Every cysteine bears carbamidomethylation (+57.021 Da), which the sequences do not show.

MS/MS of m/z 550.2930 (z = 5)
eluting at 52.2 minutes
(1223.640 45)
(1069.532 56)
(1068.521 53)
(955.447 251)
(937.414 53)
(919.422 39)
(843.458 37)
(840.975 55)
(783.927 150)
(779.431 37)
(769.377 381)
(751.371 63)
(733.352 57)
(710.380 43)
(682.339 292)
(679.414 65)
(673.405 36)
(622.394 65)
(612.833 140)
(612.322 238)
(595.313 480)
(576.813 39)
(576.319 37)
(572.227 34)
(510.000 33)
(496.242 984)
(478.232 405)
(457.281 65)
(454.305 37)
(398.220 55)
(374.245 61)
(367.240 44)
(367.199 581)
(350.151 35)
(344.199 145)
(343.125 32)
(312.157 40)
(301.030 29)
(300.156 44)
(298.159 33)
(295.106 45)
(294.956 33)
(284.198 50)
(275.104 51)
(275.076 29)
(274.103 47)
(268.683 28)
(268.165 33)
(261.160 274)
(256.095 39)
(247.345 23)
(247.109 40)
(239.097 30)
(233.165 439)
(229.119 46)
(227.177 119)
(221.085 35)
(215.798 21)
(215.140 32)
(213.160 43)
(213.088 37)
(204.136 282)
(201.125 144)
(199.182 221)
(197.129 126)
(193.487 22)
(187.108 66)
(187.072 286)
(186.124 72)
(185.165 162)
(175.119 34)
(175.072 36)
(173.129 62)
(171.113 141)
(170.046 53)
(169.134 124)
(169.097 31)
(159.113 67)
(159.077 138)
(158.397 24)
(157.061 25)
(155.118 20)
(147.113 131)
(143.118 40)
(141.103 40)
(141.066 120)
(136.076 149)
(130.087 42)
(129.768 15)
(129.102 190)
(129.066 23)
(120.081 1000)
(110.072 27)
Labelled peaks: y1 at 147.113, y2 at 204.136, y3 at 367.199, y4 at 496.242, y5 at 595.313, y5^2+ at 298.159, y6 at 682.339, y7 at 769.377, y9 at 955.447, y10 at 1068.521, b2 at 261.160, b3 at 398.220, b10^2+ at 576.813, b11 at 1223.640, b11^2+ at 612.322, b13^2+ at 710.380, b14^2+ at 783.927, y1-H2O at 129.102, y1-NH3 at 130.087, y2-H2O at 186.124, y2-NH3 at 187.108, y4-H2O at 478.232, y7-H2O at 751.371, y9-H2O at 937.414, a2 at 233.165, internal AP-CO at 141.103, internal VA-CO at 143.118, internal SS-H2O at 157.061, internal GE-CO at 159.077, internal AP at 169.097, internal PV-CO at 169.134, internal VA at 171.113, internal VT-CO at 173.129, internal SS at 175.072, internal GE at 187.072, internal PV at 197.129, internal LL-CO at 199.182, internal VT at 201.125, internal DP at 213.088, internal LL at 227.177, internal VE at 229.119, internal GES-H2O at 256.095, internal VAP at 268.165, internal GES at 274.103, internal LLG at 284.198, internal LGE at 300.156, internal PDV at 312.157, internal PVF at 344.199, internal FLL at 374.245, internal PVFL at 457.281, immonium H at 110.072, immonium F at 120.081, immonium Y at 136.076, y10 iso1 at 1069.532
Match: IFHKDPDVTVAPVFLLGESSVEYGK (confidence 99%)
Theoretical neutral mass: 2746.4218 Da | Matched intensity: 84% | Bond coverage: 15 of 24 | Protein: Fatty acid desaturase 3 (FADS3, Q9Y5Q0) | Species: Homo sapiens | Measured neutral mass: 2746.429 Da | Order not shown by the fragments: I1-F2, K4-V10, P12-V13, G17-E18

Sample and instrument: This one is from Homo sapiens. MS2 fragmentation method: HCD.